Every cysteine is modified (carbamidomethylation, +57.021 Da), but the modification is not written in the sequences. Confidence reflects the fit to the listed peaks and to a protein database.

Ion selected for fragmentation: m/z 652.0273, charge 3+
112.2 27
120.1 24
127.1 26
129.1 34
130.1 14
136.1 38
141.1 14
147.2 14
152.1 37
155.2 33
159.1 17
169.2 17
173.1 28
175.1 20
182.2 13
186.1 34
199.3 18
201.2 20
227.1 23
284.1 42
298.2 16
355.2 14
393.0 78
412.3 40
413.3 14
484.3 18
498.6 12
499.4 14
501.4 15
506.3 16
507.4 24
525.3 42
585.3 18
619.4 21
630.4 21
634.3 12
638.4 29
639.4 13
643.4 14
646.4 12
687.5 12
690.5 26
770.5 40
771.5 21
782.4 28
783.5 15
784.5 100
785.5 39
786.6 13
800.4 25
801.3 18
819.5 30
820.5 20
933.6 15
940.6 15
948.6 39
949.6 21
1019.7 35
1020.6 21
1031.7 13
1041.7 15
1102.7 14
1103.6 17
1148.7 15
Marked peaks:
- y1, 147.2
- y4, 501.4
- y6, 687.5
- y7, 784.5
- y7++, 393.0
- y9, 940.6
- y10, 1041.7
- b2, 199.3
- b5, 585.3
- b7, 800.4
- b12++, 634.3
- y1-H2O, 129.1
- y3-H2O, 355.2
- y4-NH3, 484.3
- b7-H2O or b15-H2O++, 782.4
- immonium W, 159.1
- y7 isotope, 785.5
Sequence: TPEWASQITGVPADKIIK
How sure: very high
Modified residues: none | Chemical formula: C89H144N22O27 | Calculated mass: 1953.0571 Da | Precursor mass error: +1.5 ppm | Intensity explained: 31% | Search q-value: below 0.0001 | Observed mass: 1953.060 Da | Order not fixed by the main ion series: T1-P2, E3-A5, S6-Q7, G10-V11, A13-D14, K15-I17

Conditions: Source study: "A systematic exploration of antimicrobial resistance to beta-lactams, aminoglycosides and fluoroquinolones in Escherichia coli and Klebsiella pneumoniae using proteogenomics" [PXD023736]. Taxon: Escherichia coli. The digesting enzyme was trypsin. Fragmentation was carried out by HCD, with Orbitrap Fusion Lumos as the instrument. Expect fragment mass errors of up to 0.5 m/z.